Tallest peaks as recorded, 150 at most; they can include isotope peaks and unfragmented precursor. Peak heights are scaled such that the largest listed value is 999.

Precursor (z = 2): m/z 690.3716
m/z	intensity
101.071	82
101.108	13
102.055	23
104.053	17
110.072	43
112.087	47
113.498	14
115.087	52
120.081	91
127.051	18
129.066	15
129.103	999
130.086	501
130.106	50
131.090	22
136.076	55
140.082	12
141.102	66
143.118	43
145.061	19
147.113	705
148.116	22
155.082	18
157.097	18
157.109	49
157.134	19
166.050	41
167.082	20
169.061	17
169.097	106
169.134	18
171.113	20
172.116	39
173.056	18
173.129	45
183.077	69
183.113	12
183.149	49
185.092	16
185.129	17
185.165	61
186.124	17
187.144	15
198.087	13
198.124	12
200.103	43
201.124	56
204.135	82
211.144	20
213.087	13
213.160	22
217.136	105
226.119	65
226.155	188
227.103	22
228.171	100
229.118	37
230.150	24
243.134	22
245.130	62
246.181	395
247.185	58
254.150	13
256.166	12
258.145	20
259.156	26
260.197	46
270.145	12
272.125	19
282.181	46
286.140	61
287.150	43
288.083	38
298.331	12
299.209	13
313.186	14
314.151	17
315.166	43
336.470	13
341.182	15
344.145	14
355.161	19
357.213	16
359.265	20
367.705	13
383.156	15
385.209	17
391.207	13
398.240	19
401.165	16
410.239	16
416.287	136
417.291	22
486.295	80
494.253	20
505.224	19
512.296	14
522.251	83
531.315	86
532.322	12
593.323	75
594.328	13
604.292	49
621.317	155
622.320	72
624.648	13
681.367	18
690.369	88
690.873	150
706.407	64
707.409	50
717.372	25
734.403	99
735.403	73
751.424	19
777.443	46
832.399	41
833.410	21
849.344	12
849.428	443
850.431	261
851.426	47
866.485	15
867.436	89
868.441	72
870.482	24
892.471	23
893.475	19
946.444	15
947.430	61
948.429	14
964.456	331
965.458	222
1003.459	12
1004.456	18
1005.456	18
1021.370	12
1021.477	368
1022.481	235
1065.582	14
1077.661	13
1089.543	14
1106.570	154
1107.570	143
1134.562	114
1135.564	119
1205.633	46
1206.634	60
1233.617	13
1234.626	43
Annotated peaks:
- y1 +K, 147.113
- y2 +V, 246.181
- y3 +I, 359.265
- y4 +G, 416.287
- y5 +N[+0.9840], 531.315
- b3 +RFS, 391.207
- b4 +M, 522.251
- b5 +V, 621.317
- b6 +I, 734.403
- b6^2+, 367.705
- b7 +D, 849.428
- b8 +N[+0.9840], 964.456
- b9 +G, 1021.477
- b10 +I, 1134.562
- y1-18, 129.103
- y1-17, 130.086
- y2-18, 228.171
- y11-18, 1205.633
- b2-17, 287.150
- b4-17, 505.224
- b5-17, 604.292
- b6-17, 717.372
- b7-17, 832.399
- b8-18, 946.444
- b8-17, 947.430
- b9-18, 1003.459
- b9-17, 1004.456
- a4, 494.253
- a5, 593.323
- a6, 706.407
- a10, 1106.570
- precursor-18^2+, 681.367
- precursor^2+, 690.369
- int. GI-28, 143.118
- int. N[+0.9840]G-28, 145.061
- int. GI, 171.113
- int. N[+0.9840]G, 173.056
- int. VI-28, 185.165
- int. ID-28, 201.124
- int. VI, 213.160
- int. ID, 229.118
- int. N[+0.9840]GI, 286.140
- int. DN[+0.9840]G, 288.083
- int. IDN[+0.9840], 344.145
- int. N[+0.9840]GIV, 385.209
- int. IDN[+0.9840]G, 401.165
- immonium K, 101.108
- immonium M, 104.053
- immonium R-17, 112.087
- immonium F, 120.081
- y1-18 iso1, 130.106
- y1-17 iso1, 131.090
- y1 iso1, 148.116
- y2 iso1, 247.185
- y4 iso1, 417.291
- y5 iso1, 532.322
- a5 iso1, 594.328
- b5 iso1, 622.320
- a6 iso1, 707.409
- b6 iso1, 735.403
- b7-17 iso1, 833.410
- b7 iso1, 850.431
- b8-17 iso1, 948.429
- b8 iso1, 965.458
- b9-17 iso1, 1005.456
- b9 iso1, 1022.481
- a10 iso1, 1107.570
- b10 iso1, 1135.564
- y11-18 iso1, 1206.634
First choice: RFSMVIDN[+0.9840]GIVK
Est. probability: 99%
PTMs: deamidation on N8 | Molecular formula: C61H102N16O18S | Theoretical neutral mass: 1378.7279 Da | Precursor mass error: +0.6 ppm | Bond coverage: 9 of 11 | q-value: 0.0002 | Protein: Peroxiredoxin-5, mitochondrial (Prdx5, P99029) | Protein positions: 176-187 | Taxon: Mus musculus | Observed mass: 1378.729 Da | Residues whose order the peaks leave open: R1-S3

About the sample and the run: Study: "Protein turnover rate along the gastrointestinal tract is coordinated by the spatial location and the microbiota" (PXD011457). Sample species: Mus musculus. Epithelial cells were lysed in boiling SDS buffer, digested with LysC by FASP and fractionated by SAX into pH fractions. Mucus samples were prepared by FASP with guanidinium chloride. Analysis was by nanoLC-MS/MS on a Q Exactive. These are HCD spectra.